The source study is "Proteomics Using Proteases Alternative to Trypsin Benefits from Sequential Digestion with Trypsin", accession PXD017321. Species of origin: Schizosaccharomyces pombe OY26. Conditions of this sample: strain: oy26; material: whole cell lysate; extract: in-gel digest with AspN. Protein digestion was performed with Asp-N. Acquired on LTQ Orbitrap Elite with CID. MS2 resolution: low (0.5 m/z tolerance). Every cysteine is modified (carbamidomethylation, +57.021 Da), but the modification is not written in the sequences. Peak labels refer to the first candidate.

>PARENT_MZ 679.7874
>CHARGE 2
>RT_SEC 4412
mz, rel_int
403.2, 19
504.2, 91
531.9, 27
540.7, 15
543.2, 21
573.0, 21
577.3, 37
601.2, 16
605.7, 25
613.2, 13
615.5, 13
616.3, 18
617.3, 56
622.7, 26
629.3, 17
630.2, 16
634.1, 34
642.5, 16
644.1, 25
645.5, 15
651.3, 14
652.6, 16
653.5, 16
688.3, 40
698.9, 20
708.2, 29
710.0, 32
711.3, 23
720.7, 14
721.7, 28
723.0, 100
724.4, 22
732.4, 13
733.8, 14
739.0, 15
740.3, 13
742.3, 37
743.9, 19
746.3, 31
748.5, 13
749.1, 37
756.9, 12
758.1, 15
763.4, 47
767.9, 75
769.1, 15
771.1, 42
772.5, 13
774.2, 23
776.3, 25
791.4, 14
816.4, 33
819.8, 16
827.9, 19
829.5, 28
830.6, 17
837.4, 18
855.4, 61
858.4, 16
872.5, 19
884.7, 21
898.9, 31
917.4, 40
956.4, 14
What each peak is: y_3 +CSH = 403.2, y_4 +T = 504.2, y_5 +I = 617.3, y_6 +A = 688.3, y_7 +Q = 816.4, y_8 +T = 917.4, y_9²⁺ +Y = 540.7, b_4 = 543.2, b_6 +QA = 742.3, b_7 +I = 855.4, b_8 +T = 956.4, b_7-H2O = 837.4
Proposed peptides: {"DYYTQAITCSH": "firm, 99%"}
Mods: only the fixed ones
Formula: C58H83N15O21S
Calculated monoisotopic mass: 1357.5609 Da
Share of listed intensity explained: 26%
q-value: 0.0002
Protein: Probable mitochondrial import receptor subunit tom70 (tom70, O14217)
Measured neutral mass: 1357.560 Da